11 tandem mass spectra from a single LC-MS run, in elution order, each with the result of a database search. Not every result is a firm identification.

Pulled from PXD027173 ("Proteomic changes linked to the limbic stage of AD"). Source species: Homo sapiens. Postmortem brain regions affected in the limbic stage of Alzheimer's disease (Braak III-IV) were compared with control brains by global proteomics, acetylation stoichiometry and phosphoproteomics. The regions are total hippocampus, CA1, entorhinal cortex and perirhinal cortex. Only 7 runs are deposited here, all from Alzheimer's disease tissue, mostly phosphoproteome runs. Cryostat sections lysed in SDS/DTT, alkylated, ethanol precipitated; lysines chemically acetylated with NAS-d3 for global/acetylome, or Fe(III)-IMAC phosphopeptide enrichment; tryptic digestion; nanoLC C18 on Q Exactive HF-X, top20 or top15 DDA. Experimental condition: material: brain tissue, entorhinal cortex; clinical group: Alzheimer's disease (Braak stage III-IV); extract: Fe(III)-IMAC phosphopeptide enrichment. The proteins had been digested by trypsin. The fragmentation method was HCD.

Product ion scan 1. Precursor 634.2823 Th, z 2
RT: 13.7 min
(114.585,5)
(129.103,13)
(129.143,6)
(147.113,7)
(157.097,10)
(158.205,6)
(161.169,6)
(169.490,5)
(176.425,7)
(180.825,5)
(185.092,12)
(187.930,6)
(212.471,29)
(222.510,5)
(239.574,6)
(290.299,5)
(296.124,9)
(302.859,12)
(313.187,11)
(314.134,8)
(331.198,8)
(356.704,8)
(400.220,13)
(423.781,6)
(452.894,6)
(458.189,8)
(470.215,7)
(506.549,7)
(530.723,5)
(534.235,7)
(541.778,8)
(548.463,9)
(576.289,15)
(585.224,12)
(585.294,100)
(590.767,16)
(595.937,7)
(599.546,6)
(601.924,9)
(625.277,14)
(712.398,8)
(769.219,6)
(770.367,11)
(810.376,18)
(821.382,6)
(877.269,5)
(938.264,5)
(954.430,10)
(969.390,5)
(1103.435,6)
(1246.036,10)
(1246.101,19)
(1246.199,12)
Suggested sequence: SPEGSPSKS[Phospho]PSK (prob. 95%)
Modified residues: phosphorylation on S9 | Intensity explained: 53% | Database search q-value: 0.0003
Peak assignments: 147.113 y1; 331.198 y3; 810.376 y7; 954.430 y9; 590.767 y11^2; 185.092 b2; 314.134 b3; 458.189 b5; 770.367 b8; 129.103 y1-H2O; 313.187 y3-H2O; 400.220 y4-H3PO4; 712.398 y7-H3PO4; 356.704 y7-H3PO4^2; 541.778 y11-H3PO4^2; 296.124 b3-H2O; 1103.435 b11-H2O; 157.097 a2; 585.294 parent-H3PO4^2; 625.277 parent-H2O^2

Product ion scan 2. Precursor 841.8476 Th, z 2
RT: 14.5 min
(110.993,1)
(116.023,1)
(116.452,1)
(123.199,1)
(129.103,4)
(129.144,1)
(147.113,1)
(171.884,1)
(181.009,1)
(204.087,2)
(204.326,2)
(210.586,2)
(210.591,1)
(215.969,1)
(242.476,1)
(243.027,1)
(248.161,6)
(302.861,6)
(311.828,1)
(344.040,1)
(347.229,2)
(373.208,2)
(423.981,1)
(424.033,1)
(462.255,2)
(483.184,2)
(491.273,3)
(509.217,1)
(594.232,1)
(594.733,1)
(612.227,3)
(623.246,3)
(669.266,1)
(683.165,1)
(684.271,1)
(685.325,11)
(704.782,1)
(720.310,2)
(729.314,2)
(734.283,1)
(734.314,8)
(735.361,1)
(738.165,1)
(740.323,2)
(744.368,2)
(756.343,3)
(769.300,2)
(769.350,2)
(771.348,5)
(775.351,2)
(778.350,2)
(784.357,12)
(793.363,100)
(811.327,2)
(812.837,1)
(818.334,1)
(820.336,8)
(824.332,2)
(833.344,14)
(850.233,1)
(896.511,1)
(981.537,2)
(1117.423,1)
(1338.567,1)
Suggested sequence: TDHEEKAS[Phospho]NEDVTK (prob. 70%)
Peak assignments: 147.113 y1; 248.161 y2; 347.229 y3; 462.255 y4; 483.184 b4; 612.227 b5; 740.323 b6; 129.103 y1-H2O; 833.344 parent-NH3^2

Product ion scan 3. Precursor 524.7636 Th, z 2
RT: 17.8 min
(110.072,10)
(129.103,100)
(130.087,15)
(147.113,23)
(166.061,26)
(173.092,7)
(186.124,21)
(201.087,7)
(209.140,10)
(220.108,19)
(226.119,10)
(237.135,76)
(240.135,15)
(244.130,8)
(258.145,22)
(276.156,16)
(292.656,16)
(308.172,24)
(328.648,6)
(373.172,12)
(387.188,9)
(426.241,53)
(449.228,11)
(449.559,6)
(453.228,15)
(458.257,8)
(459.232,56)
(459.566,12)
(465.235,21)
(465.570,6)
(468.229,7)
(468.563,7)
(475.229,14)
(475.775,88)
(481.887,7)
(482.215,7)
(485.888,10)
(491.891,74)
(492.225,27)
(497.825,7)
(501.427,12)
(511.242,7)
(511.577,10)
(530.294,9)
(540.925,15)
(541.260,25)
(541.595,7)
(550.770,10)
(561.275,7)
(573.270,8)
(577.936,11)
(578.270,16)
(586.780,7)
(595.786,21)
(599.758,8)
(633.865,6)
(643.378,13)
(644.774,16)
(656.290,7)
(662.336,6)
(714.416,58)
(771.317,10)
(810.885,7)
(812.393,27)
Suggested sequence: VHAIT[Phospho]ATQK (prob. 70%); alternatively VHAITAT[Phospho]QK (prob. 30%)
The peaks do not settle the modification site.
Peak assignments (best match): 147.113 y1; 812.393 y7; 475.229 y8^2; 237.135 b2; 308.172 b3; 129.103 y1-H2O; 130.087 y1-NH3; 258.145 y2-NH3; 530.294 y5-H3PO4; 643.378 y6-H3PO4; 714.416 y7-H3PO4; 426.241 y8-H3PO4^2; 209.140 a2; 475.775 parent-H3PO4^2; 110.072 H immonium

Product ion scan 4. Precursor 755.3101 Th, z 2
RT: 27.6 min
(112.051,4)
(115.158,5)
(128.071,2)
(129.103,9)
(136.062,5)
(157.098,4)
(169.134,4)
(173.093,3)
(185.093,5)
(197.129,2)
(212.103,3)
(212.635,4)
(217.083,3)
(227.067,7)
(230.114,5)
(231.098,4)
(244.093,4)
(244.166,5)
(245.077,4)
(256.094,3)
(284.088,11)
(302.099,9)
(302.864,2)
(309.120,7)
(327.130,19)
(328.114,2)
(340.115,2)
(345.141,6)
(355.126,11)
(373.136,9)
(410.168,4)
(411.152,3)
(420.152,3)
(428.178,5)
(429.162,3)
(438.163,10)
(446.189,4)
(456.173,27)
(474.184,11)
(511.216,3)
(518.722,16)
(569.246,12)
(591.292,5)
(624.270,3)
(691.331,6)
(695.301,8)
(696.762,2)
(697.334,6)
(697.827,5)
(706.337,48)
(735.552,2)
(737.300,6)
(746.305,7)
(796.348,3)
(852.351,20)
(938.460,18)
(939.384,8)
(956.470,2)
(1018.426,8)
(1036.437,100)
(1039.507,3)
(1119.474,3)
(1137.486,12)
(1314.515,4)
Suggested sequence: EDGATPSPSNET[Phospho]PK (prob. 85%); alternatively EDGATPSPS[Phospho]NETPK (prob. 10%)
The peaks do not settle the modification site.
Modified residues: phosphorylation on T12 | Intensity explained: 65% | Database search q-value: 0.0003
Peak assignments (best match): 244.166 y2; 852.351 y7; 939.384 y8; 1036.437 y9; 518.722 y9^2; 1137.486 y10; 569.246 y10^2; 245.077 b2; 302.099 b3; 373.136 b4; 474.184 b5; 129.103 y1-H2O; 938.460 y9-H3PO4; 1018.426 y9-H2O; 1039.507 y10-H3PO4; 1119.474 y10-H2O; 624.270 y12-H2O^2; 227.067 b2-H2O; 284.088 b3-H2O; 355.126 b4-H2O; 456.173 b5-H2O; 217.083 a2; 345.141 a4; 446.189 a5; 746.305 parent-H2O^2; 157.098 PS-CO internal; 173.093 AT internal; 185.093 PS internal; 212.103 GAT-H2O internal; 230.114 GAT internal; 244.093 NE internal; 428.178 PSNE internal

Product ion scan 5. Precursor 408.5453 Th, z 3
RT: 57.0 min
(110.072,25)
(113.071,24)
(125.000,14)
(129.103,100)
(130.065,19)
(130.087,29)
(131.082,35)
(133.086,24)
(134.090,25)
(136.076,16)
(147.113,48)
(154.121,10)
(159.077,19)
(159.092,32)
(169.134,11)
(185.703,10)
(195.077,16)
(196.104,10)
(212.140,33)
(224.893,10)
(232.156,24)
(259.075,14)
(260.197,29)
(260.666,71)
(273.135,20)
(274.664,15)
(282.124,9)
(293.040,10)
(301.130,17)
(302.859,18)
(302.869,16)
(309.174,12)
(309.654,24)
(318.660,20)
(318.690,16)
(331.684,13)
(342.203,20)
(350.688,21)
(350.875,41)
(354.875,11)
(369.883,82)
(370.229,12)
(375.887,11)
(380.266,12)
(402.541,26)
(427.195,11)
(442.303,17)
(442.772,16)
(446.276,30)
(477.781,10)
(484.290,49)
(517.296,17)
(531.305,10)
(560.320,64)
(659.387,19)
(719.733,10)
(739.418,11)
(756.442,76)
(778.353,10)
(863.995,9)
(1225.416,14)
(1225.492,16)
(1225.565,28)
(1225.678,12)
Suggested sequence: GTT[Phospho]KPVNWLK (prob. 98%)
Modified residues: phosphorylation on T3 | Intensity explained: 40% | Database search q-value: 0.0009
Peak assignments: 147.113 y1; 260.197 y2; 446.276 y3; 560.320 y4; 659.387 y5; 756.442 y6; 442.772 y7^2; 159.077 b2; 778.353 b7; 129.103 y1-H2O; 130.087 y1-NH3; 739.418 y6-NH3; 484.290 y8-H3PO4^2; 131.082 a2; 375.887 parent-H3PO4^3; 402.541 parent-H2O^3; 159.092 W immonium

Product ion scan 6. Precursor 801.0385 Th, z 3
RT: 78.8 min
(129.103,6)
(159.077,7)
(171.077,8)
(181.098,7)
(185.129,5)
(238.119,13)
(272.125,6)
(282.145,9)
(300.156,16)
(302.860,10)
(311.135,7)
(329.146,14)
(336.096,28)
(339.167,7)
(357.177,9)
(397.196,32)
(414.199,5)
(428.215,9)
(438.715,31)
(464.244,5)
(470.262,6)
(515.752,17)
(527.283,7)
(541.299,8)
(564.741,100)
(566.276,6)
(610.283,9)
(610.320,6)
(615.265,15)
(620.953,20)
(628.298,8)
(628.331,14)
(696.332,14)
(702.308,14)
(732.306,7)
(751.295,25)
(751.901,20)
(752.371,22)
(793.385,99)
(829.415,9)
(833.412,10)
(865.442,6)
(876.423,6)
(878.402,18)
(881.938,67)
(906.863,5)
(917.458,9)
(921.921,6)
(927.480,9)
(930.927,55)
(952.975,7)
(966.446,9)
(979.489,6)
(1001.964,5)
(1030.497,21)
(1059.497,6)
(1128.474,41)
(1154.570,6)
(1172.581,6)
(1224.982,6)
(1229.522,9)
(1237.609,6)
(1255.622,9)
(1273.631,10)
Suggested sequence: GTSTPTTPGSTAITPGT[Phospho]PPSYSSR (prob. 90%)
Modified residues: phosphorylation on T17 | Intensity explained: 59% | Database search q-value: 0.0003
Peak assignments: 696.332 y6; 793.385 y7; 397.196 y7^2; 1128.474 y10; 564.741 y10^2; 1229.522 y11; 615.265 y11^2; 878.402 y17^2; 159.077 b2; 1059.497 b12; 1172.581 b13; 1273.631 b14; 876.423 y8-H3PO4; 438.715 y8-H3PO4^2; 1030.497 y10-H3PO4; 515.752 y10-H3PO4^2; 566.276 y11-H3PO4^2; 752.371 y15-H3PO4^2; 829.415 y17-H3PO4^2; 329.146 b4-H2O; 628.298 b7-H2O; 1154.570 b13-H2O; 1255.622 b14-H2O; 185.129 AI internal; 282.145 PPS internal; 300.156 TPT internal; 336.096 PGT[Phospho] internal; 357.177 TTPG internal; 414.199 PGSTA internal; 527.283 PGSTAI internal

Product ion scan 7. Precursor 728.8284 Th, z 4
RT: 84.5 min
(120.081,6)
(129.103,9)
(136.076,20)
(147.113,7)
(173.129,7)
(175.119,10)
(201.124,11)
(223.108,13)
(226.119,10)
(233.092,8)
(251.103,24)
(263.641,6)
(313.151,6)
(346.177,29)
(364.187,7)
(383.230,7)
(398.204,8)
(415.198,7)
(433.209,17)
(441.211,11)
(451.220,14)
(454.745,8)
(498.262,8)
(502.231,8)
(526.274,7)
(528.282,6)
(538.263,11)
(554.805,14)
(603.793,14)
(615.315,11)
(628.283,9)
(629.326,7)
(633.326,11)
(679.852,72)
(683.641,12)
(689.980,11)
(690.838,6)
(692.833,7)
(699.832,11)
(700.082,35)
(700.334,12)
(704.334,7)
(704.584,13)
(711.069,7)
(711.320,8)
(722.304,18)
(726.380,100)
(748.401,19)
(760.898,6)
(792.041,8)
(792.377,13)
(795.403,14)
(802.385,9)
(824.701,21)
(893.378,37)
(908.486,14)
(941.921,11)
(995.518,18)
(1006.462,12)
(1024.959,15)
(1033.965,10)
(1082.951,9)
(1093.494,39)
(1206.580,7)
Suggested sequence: APQSGPPLPSS[Phospho]GN[Deamidated]EQHSSASIFEHVDR (prob. 50%); alternatively APQSGPPLPSS[Phospho]GNEQ[Deamidated]HSSASIFEHVDR (prob. 15%)
Peak assignments (best match): 175.119 y1; 526.274 y4; 263.641 y4^2; 802.385 y6; 692.833 y12^2; 1082.951 y19^2; 722.304 y19^3; 824.701 y22^3; 711.069 y26^4; 441.211 b5; 538.263 b6; 748.401 b8; 941.921 y17-H3PO4^2; 1033.965 y19-H3PO4^2; 704.334 parent-H3PO4^4; 120.081 F immonium; 704.584 parent-H3PO4^4 isotope; 711.320 y26^4 isotope

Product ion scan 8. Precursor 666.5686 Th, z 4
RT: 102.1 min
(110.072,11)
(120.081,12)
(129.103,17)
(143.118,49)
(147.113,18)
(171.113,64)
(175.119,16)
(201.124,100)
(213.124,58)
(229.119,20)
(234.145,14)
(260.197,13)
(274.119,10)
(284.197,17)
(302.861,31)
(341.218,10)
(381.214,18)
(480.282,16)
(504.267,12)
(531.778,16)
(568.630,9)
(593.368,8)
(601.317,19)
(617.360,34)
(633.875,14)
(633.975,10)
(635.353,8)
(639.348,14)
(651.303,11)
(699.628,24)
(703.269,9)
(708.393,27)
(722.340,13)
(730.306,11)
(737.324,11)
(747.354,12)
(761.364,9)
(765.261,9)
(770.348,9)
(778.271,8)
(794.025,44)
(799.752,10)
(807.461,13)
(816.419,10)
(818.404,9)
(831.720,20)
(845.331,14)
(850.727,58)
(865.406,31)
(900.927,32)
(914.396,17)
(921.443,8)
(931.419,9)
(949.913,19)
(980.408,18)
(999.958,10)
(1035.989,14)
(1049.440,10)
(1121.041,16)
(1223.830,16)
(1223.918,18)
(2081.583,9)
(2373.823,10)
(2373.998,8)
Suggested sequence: LGIAVIHGEAQDAESDLVDGRHS[Phospho]PP (prob. 90%)
Modified residues: phosphorylation on S23 | Intensity explained: 37% | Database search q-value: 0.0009
Peak assignments: 213.124 y2; 730.306 y6; 845.331 y7; 980.408 y18^2; 699.628 y19^3; 737.324 y20^3; 770.348 y21^3; 794.025 y22^3; 831.720 y23^3; 850.727 y24^3; 171.113 b2; 284.197 b3; 747.354 y7-H3PO4; 931.419 y18-H3PO4^2; 999.958 y19-H3PO4^2; 143.118 a2; 341.218 GIAV internal; 110.072 H immonium

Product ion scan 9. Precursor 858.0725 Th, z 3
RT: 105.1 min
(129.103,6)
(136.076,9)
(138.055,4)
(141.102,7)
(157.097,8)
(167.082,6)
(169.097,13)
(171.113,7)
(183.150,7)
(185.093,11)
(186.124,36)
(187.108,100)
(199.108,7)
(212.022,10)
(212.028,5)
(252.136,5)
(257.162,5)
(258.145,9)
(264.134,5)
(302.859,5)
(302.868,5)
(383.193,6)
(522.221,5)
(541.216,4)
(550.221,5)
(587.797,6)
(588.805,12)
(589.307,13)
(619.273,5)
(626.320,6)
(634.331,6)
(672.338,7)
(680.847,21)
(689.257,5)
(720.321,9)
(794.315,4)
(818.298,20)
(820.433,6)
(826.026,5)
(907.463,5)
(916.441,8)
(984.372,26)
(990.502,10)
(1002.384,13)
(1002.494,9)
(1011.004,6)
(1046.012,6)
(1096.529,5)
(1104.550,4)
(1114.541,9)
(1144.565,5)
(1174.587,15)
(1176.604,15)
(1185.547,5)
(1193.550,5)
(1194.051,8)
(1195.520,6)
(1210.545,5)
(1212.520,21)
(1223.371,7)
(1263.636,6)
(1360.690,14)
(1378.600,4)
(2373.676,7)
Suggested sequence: TPS[Phospho]PPEEPSPLPSPTASPNHTLAPA (prob. 80%); alternatively T[Phospho]PSPPEEPSPLPSPTASPNHTLAPA (prob. 10%)
The peaks do not settle the modification site.
Peak assignments (best match): 187.108 y2; 258.145 y3; 820.433 y8; 907.463 y9; 1176.604 y12; 588.805 y12^2; 1263.636 y13; 1360.690 y14; 680.847 y14^2; 199.108 b2; 689.257 b6; 818.298 b7; 1002.384 b9; 1212.520 b11; 1193.550 b23^2; 169.097 y2-H2O; 672.338 y14-NH3^2; 720.321 b7-H3PO4; 984.372 b9-H2O; 1114.541 b11-H3PO4; 1378.600 b13-H2O; 1144.565 b23-H3PO4^2; 171.113 a2; 157.097 PS-CO internal; 167.082 PS-H2O internal; 185.093 PS internal; 383.193 PSPT internal; 634.331 PNHTLA internal; 589.307 y12^2 isotope; 1194.051 b23^2 isotope

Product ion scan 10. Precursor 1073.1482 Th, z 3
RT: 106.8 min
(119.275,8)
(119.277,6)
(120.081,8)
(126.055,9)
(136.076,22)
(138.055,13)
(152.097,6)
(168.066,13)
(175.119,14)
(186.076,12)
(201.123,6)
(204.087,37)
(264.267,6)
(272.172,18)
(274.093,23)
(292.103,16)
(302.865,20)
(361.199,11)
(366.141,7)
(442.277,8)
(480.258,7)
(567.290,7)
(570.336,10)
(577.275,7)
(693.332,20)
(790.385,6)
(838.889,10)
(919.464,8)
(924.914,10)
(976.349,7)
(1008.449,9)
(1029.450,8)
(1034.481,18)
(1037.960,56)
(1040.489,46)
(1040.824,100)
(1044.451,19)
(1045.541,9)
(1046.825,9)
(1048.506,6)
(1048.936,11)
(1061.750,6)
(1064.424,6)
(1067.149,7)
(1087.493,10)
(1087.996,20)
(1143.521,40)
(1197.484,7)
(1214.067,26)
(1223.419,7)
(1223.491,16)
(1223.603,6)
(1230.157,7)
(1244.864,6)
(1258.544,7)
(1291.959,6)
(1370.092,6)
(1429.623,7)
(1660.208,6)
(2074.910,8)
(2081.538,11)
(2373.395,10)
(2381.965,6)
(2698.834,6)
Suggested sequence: AALSHSGS[Phospho]PGVVPEGN[Deamidated]GTFLDDTHNVSEWR (prob. 90%)
Modified residues: phosphorylation on S8 and deamidation on N16 | Intensity explained: 52%
Peak assignments: 175.119 y1; 361.199 y2; 577.275 y4; 790.385 y6; 1258.544 y10; 838.889 y14^2; 924.914 y16^2; 1087.493 y19^2; 1214.067 y22^2; 480.258 b5; 567.290 b6; 1044.451 b11; 1143.521 b12; 2074.910 b21; 1037.960 b21^2; 693.332 b8-H3PO4; 1045.541 b12-H3PO4; 1029.450 b21-NH3^2; 1040.489 parent-H3PO4^3; 1067.149 parent-H2O^3; 120.081 F immonium; 1040.824 parent-H3PO4^3 isotope; 1087.996 y19^2 isotope

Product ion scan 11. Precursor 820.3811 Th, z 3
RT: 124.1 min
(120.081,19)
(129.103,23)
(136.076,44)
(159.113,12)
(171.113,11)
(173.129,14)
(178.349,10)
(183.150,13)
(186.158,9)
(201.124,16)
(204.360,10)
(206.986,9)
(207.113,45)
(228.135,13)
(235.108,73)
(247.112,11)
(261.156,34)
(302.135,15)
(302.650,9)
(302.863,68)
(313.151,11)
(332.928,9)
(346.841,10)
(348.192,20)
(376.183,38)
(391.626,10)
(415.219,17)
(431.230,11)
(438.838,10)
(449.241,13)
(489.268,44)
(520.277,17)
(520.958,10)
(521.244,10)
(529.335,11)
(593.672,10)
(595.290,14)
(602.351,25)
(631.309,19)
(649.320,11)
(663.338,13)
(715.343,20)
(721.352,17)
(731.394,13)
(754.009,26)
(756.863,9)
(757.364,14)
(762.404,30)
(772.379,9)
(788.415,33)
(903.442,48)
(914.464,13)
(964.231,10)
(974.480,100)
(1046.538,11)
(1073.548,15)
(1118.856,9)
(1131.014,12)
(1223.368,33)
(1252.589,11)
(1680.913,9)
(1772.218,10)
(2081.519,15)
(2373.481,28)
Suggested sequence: AYLTAELST[Phospho]PDGSVADGEILDNK (prob. 95%)
Modified residues: phosphorylation on T9 | Intensity explained: 60%
Peak assignments: 261.156 y2; 376.183 y3; 489.268 y4; 602.351 y5; 731.394 y6; 788.415 y7; 903.442 y8; 974.480 y9; 1073.548 y10; 715.343 y14^2; 235.108 b2; 348.192 b3; 449.241 b4; 520.277 b5; 649.320 b6; 762.404 b7; 129.103 y1-H2O; 756.863 y15-H3PO4^2; 431.230 b4-H2O; 631.309 b6-H2O; 207.113 a2; 171.113 VA internal; 173.129 LS-CO internal; 201.124 LS internal; 302.135 TAE internal; 415.219 LTAE internal; 136.076 Y immonium; 757.364 y15-H3PO4^2 isotope